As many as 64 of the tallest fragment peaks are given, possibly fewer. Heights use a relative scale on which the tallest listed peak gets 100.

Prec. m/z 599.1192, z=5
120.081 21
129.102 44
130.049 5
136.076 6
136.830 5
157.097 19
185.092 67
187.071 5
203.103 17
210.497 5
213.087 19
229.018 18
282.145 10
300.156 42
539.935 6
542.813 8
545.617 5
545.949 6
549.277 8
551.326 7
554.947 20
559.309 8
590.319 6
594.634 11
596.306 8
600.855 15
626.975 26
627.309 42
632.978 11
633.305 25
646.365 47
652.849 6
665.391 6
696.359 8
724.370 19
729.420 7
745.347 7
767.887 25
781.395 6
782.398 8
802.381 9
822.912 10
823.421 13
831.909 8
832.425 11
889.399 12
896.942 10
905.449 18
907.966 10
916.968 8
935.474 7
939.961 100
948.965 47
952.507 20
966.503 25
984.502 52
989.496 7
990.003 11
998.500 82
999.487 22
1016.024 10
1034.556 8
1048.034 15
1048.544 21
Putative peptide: KTPIAVRFSTVAGESGSADTVRDPRGFAV 60% / something unlisted 40%
Measured neutral mass: 2990.560 Da
Peak labels:
* 120.081 = Imm-F
* 542.813 = b10-NH3++
* 551.326 = b10++
* 559.309 = y10++
* 600.855 = b11++
* 646.365 = y6
* 724.370 = y14++
* 729.420 = b14++
* 767.887 = y15++

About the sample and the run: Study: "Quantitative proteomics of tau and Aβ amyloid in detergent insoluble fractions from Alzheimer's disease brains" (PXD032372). Material from Homo sapiens was analysed. Sample conditions: material: frontal cortex; clinical group: Alzheimer's disease. The sample was digested using Lys-N. The instrument was Orbitrap Eclipse, and the fragmentation method was HCD.